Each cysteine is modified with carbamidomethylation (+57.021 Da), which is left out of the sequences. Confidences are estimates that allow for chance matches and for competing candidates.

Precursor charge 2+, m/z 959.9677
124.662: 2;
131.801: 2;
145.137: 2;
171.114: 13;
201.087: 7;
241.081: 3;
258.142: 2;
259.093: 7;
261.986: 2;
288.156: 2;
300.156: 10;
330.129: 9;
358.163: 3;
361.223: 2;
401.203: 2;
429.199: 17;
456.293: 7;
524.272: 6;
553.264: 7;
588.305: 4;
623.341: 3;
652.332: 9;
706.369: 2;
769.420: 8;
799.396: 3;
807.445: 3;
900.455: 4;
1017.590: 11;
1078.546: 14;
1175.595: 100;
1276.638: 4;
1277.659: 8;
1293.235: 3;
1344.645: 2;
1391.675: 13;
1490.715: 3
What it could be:
#1 VAEEVDTPPTEQVFTEK [99%]
Theoretical neutral mass: 1917.9208 Da
Matched intensity: 78%
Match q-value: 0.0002
Precursor neutral mass: 1917.921 Da
Labelled peaks: 171.114 is b2; 201.087 is AE internal; 241.081 is EE-18 internal; 258.142 is y2-18; 259.093 is EE internal; 300.156 is b3; 330.129 is AEE internal; 358.163 is EEV internal; 401.203 is a4; 429.199 is b4; 524.272 is y4; 553.264 is PPTEQ internal; 588.305 is y10(2+); 623.341 is y5; 652.332 is PPTEQV internal; 1078.546 is y9; 1175.595 is y10; 1276.638 is y11; 1391.675 is y12

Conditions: Organisms in this study: Spodoptera frugiperda and Trichoplusia ni. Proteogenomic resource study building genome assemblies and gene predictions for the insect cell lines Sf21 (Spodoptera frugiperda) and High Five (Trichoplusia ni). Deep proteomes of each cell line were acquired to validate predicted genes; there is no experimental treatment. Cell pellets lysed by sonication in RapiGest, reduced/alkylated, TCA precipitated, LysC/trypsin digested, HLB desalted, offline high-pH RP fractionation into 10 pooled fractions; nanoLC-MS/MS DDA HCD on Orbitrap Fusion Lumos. The sample: strain: High Five; material: cells; extract: tryptic peptides, high pH reversed-phase prefractionated; method: MaxQuant Andromeda peak list, HCD FTMS. Peptides were generated by digestion with trypsin. Processing: isotope clusters collapsed and converted to charge 1; other peaks left as measured.